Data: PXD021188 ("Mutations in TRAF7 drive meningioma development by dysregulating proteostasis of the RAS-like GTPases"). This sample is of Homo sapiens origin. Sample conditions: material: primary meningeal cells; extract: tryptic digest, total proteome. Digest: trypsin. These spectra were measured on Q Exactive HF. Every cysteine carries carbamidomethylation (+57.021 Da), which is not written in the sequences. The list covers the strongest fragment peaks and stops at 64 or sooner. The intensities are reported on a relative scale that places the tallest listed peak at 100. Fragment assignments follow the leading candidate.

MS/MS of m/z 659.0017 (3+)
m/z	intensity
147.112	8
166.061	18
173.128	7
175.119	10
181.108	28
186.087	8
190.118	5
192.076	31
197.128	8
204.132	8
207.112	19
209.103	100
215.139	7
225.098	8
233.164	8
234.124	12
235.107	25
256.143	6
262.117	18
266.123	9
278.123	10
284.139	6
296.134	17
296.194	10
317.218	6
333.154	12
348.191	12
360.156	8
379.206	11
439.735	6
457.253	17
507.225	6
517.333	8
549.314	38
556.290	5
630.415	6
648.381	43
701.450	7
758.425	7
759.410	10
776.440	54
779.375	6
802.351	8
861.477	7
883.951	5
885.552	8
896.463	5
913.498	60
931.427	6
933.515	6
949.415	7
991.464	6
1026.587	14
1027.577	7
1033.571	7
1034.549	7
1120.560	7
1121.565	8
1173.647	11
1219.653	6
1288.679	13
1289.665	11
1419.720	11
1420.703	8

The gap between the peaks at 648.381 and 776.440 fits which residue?
The observed gap, 128.059, agrees with the residue mass of glutamine (Q), 128.059.

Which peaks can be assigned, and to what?
y1 +R: 175.119
y3 +FG: 379.206
y5 +GL: 549.314
y6 +V: 648.381
y7 +Q: 776.440
y8 +H: 913.498
y8^2: 457.253
y9 +I: 1026.587
y10 +F: 1173.647
y11 +D: 1288.679
y12 +M: 1419.720
y15^2 +SFL: 883.951
b2 +AH: 209.103
b3 +S: 296.134
b5 +FL: 556.290
b7 +MD: 802.351
b8 +F: 949.415
y7-17: 759.410
y8-17: 896.463
b3-18: 278.123
a2: 181.108
SF-28 internal: 207.112
HS internal: 225.098
SF internal: 235.107
HQ internal: 266.123
SFL internal: 348.191
LMD internal: 360.156
FLMD internal: 507.225

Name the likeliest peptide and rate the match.
AHSFLMDFIHQVGLFGR - high

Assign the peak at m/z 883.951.
The m/z 883.951 peak is y15^2, meaning the last 15 residues (SFLMDFIHQVGLFGR), charge 2+.

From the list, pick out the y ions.
y1, y3, y5, y6, y7, y8, y9, y10, y11, y12 and y15.